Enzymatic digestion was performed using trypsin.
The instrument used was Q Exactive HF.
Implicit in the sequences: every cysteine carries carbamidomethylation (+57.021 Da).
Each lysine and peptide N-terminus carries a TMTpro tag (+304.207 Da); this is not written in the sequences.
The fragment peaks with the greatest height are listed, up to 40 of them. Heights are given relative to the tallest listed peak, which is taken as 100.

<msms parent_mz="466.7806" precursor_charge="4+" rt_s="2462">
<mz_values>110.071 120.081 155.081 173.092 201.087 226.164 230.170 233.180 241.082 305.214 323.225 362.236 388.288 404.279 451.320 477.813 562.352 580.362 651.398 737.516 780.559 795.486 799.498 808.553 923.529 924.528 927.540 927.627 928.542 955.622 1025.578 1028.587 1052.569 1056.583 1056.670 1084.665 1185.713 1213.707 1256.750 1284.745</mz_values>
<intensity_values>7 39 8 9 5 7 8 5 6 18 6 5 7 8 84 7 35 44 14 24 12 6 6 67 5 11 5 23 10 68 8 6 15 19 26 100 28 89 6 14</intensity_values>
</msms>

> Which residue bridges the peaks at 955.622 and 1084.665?
Subtraction gives 129.043, which matches the residue mass of glutamate (E) (129.043).

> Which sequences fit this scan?
KAFEEAEK
Conf.: 99%

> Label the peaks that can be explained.
imm(F) = 120.081, int EA-CO = 173.092, int EA = 201.087, y1^2 = 226.164, intact tag = 305.214, y1 = 451.320, y2-H2O = 562.352, y2 = 580.362, y3 = 651.398, b1 = 737.516, a2 = 780.559, b2 = 808.553, a3 = 927.627, b3 = 955.622, a4 = 1056.670, b4 = 1084.665, a5 = 1185.713, b5 = 1213.707, a6 = 1256.750, b6 = 1284.745

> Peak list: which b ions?
b1, b2, b3, b4, b5 and b6.